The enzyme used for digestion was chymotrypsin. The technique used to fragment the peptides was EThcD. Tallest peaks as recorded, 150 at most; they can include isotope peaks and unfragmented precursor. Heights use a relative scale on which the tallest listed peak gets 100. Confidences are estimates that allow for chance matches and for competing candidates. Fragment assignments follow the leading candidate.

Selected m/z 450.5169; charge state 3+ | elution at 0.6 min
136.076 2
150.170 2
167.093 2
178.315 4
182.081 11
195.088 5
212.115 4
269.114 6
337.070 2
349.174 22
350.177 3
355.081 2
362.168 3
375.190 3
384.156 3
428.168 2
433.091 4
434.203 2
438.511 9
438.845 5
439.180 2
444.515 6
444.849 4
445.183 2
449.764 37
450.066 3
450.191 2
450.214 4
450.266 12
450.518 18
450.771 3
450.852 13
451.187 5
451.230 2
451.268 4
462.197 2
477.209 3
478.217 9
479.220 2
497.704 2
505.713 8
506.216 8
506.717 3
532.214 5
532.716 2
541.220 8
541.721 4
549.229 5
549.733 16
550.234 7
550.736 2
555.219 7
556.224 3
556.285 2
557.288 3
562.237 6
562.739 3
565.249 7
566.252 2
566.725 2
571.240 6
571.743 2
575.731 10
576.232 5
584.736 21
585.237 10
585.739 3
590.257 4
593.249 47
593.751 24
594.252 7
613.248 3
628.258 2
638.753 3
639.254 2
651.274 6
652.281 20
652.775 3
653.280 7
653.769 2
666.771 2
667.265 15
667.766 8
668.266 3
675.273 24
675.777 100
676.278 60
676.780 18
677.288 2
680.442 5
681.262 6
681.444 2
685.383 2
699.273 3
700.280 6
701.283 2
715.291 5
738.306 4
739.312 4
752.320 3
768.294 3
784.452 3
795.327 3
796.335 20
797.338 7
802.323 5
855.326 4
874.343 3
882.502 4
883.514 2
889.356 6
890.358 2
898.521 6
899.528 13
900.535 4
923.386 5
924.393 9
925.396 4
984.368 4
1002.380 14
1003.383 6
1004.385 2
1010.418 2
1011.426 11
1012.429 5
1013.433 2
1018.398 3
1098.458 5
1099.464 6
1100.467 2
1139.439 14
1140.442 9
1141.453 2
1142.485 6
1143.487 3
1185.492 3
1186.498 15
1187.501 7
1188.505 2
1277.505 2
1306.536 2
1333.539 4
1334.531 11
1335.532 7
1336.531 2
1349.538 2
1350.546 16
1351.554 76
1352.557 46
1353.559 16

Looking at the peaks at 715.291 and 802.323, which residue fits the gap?
The difference is 87.032, which corresponds to serine (S), residue mass 87.032.

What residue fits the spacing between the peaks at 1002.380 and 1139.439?
The match is histidine (H): gap 137.059, residue mass 137.059.

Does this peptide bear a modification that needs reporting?
No, none.

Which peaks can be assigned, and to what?
182.08 -> y1+, 269.11 -> y2+, 571.24 -> y5+, 628.26 -> y6+, 715.29 -> y7+, 802.32 -> y8+, 889.36 -> y9+, 1018.40 -> y10+, 555.22 -> z5+, 699.27 -> z7+, 1002.38 -> z10+, 1139.44 -> z11+, 638.75 -> z12++, 195.09 -> b2+, 497.70 -> b10++, 541.22 -> b11++, 584.74 -> b12++, 212.12 -> c2+, 349.17 -> c3+, 478.22 -> c4+, 565.25 -> c5+, 739.31 -> c7+, 796.34 -> c8+, 924.39 -> c9+, 1011.43 -> c10+, 1098.46 -> c11+, 549.73 -> c11++, 1185.49 -> c12+, 593.25 -> c12++, 428.17 -> z4+H+, 556.22 -> z5+H+, 613.25 -> z6+H+, 700.28 -> z7+H+, 874.34 -> z9+H+, 1003.38 -> z10+H+, 1140.44 -> z11+H+, 1277.51 -> z12+H+, 532.21 -> b11-H2O++, 575.73 -> b12-H2O++, 477.21 -> c4-H+, 651.27 -> c6-H+, 738.31 -> c7-H+, 795.33 -> c8-H+, 923.39 -> c9-H+, 1010.42 -> c10-H+, 167.09 -> a2+, 444.52 -> parent-H2O+++, 450.52 -> parent+++, 675.27 -> parent++, 1349.54 -> parent+, 136.08 -> Y immonium, 350.18 -> c3+ M+1, 444.85 -> parent-H2O+++ M+1, 445.18 -> parent-H2O+++ M+2, 450.85 -> parent+++ M+1, 451.19 -> parent+++ M+2, 479.22 -> c4+ M+1, 532.72 -> b11-H2O++ M+1, 541.72 -> b11++ M+1, 550.23 -> c11++ M+1, 550.74 -> c11++ M+2, 566.25 -> c5+ M+1, 576.23 -> b12-H2O++ M+1, 585.24 -> b12++ M+1, 585.74 -> b12++ M+2, 593.75 -> c12++ M+1, 594.25 -> c12++ M+2, 639.25 -> z12++ M+1, 701.28 -> z7+H+ M+1, 797.34 -> c8+ M+1, 890.36 -> y9+ M+1, 925.40 -> c9+ M+1, 1004.39 -> z10+H+ M+1, 1012.43 -> c10+ M+1, 1013.43 -> c10+ M+2, 1099.46 -> c11+ M+1, 1100.47 -> c11+ M+2, 1141.45 -> z11+H+ M+1

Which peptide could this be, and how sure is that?
1) GHHESSSGQSSSY	high

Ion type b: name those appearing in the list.
b2, b10, b11 and b12.

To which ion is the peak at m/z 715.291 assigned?
Assignment for m/z 715.291: y7+, i.e. the last 7 residues (SGQSSSY), charge 1+.

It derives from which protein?
Hornerin (HRNR, Q86YZ3), residues 1168 to 1180.

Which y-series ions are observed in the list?
y1, y2, y5, y6, y7, y8, y9 and y10.